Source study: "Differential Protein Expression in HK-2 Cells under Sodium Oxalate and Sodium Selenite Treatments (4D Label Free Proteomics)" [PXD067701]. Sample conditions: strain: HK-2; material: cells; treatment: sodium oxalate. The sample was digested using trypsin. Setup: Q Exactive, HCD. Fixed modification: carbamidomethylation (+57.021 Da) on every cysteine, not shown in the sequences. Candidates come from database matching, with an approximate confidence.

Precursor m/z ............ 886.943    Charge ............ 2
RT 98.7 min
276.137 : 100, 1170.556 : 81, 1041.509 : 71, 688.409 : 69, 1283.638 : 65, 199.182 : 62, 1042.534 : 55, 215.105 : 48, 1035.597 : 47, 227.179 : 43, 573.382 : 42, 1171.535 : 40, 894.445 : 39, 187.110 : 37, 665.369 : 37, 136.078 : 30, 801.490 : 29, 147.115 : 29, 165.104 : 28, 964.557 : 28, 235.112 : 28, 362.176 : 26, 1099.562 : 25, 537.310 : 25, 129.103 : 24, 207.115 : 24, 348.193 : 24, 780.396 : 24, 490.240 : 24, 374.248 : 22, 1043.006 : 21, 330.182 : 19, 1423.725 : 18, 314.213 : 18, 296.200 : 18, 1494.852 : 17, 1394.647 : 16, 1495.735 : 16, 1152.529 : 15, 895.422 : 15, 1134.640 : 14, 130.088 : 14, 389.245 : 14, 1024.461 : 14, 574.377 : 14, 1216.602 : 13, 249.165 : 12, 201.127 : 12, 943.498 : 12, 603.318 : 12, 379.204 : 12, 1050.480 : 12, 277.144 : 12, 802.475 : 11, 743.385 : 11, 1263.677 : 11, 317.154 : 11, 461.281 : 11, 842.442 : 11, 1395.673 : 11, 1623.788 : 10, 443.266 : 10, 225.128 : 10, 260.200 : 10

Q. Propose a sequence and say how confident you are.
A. DVFQLEFNDGAYNIK
Reliability: 0.99

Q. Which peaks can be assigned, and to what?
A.
- y1-H2O, 129.103
- y1-NH3, 130.088
- Imm-Y, 136.078
- y1, 147.115
- a2, 187.110
- b2, 215.105
- y2, 260.200
- b3, 362.176
- y3, 374.248
- b4, 490.240
- y4, 537.310
- b5, 603.318
- y6, 665.369
- y7, 780.396
- y8, 894.445
- y9, 1041.509
- y10-H2O, 1152.529
- y10, 1170.556
- y11, 1283.638

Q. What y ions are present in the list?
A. y1, y2, y3, y4, y6, y7, y8, y9, y10 and y11.